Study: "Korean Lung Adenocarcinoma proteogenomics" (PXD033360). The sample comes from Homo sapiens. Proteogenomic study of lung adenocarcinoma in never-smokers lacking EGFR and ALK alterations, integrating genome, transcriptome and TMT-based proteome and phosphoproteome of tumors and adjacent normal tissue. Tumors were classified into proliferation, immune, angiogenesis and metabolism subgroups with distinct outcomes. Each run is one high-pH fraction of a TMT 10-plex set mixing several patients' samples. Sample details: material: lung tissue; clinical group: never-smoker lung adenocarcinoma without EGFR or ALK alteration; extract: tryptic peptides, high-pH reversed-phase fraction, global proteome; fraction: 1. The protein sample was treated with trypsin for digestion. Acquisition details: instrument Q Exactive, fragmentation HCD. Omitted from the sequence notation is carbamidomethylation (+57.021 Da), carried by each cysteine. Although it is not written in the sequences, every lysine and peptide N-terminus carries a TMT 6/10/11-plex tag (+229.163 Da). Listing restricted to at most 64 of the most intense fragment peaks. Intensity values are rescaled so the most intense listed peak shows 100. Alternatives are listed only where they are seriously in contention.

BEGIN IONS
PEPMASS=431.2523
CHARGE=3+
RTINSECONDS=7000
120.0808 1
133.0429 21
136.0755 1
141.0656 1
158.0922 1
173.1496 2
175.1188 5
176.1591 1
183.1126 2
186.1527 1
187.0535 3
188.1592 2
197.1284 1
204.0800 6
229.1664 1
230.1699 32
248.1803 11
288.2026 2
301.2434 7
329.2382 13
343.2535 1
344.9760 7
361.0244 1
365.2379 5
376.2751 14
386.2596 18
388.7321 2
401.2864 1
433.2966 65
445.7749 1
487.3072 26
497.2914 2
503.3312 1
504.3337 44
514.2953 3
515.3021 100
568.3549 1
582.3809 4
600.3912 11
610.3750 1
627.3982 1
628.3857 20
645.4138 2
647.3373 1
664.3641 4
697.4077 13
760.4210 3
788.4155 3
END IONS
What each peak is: 133.0429 [imm. C(cam)]; 230.1699 [tag ion]; 301.2434 [a1]; 329.2382 [b1]; 376.2751 [y1]; 386.2596 [b2]; 433.2966 [y2]; 487.3072 [a3]; 497.2914 [b3-18]; 504.3337 [y3]; 515.3021 [b3]; 600.3912 [a4]; 610.3750 [b4-18]; 628.3857 [b4]; 647.3373 [y4-17]; 664.3641 [y4]; 760.4210 [y5-17]; 788.4155 [b5]
Proposed sequence: VGELCAGK
Reliability: 99%
Also possible: nothing close
Modifications: only the fixed ones; Molecular formula: C50[13C]8H100N12[15N]2O16S; Theoretical neutral mass: 1290.7372 Da; Mass error: -1.6 ppm; Backbone bonds with an ion: 7 of 7; Protein match: Vinculin (VCL, P18206); Residues: 309-316; Protein's organism: Homo sapiens; Observed mass: 1290.735 Da; Order not fixed by the main ion series: none